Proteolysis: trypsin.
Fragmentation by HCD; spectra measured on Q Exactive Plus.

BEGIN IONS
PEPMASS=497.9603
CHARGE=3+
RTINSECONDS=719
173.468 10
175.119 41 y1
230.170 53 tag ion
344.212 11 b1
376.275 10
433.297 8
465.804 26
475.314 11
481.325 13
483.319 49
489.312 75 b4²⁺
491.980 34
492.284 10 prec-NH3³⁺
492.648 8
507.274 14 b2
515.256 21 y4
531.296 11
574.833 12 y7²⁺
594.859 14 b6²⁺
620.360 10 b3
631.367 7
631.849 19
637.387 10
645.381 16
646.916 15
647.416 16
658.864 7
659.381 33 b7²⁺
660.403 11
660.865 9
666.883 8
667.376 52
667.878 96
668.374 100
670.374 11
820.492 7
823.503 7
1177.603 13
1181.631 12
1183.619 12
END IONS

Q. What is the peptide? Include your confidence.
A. [+229.1629]-NYLK[+229.1629]PNER
Estimated probability: 99%
Competing matches: -

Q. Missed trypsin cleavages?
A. None were missed.

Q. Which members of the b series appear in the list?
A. b1, b2, b3, b4, b6 and b7.

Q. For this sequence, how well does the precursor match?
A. Computed m/z 497.9610, giving -1.4 ppm error.

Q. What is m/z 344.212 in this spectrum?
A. m/z 344.212 is due to b1, that is, the first residue (N), charge 1+.